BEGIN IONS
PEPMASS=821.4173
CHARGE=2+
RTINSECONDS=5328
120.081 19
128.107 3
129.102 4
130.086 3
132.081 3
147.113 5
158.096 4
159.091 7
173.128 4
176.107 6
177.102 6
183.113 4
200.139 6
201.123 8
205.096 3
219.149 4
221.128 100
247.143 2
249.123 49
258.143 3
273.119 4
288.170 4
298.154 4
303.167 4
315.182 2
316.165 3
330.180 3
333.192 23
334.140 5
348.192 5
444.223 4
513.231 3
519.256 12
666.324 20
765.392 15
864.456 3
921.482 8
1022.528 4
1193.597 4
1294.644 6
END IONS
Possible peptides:
1) TFVTGNTGVVFGEWK	near certain, 99%
Formula: C77H112N18O22
Monoisotopic mass: 1640.8199 Da
Precursor error: +0.1 ppm
Intensity explained: 90%
Backbone bonds with an ion: 11 of 14
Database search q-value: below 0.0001
Organism: Priestia megaterium
Observed mass: 1640.820 Da
Order not fixed by the main ion series: T1-F2, G5-N6, G12-E13
Peak identities: {"120.081": "Imm-F", "129.102": "y(1)-H2O", "130.086": "y(1)-NH3", "147.113": "y(1)", "159.091": "Imm-W", "173.128": "int VT-CO", "177.102": "int FG-CO", "183.113": "int VT-H2O", "201.123": "int VT", "205.096": "int FG", "219.149": "int FV-CO", "221.128": "a(2)", "247.143": "int FV", "249.123": "b(2)", "258.143": "int VTG", "273.119": "int TGN", "315.182": "y(2)-H2O", "316.165": "y(2)-NH3", "330.180": "b(3)-H2O", "333.192": "y(2)", "334.140": "int FGE", "348.192": "b(3)", "444.223": "y(3)-H2O", "519.256": "y(4)", "666.324": "y(5)", "765.392": "y(6)", "864.456": "y(7)", "921.482": "y(8)", "1022.528": "y(9)", "1193.597": "y(11)", "1294.644": "y(12)"}

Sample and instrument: Origin (species): Priestia megaterium NBRC 15308 = ATCC 14581. The study examines the expression of two isoleucyl-tRNA synthetase genes (ileS1, constitutive; ileS2, stress-induced and conferring mupirocin resistance) in Priestia megaterium. Cells were grown under control conditions and with mupirocin, and their proteomes were analysed. Sample details: strain: NBRC 15308 (ATCC 14581). Enzyme: trypsin. Acquired on Q Exactive.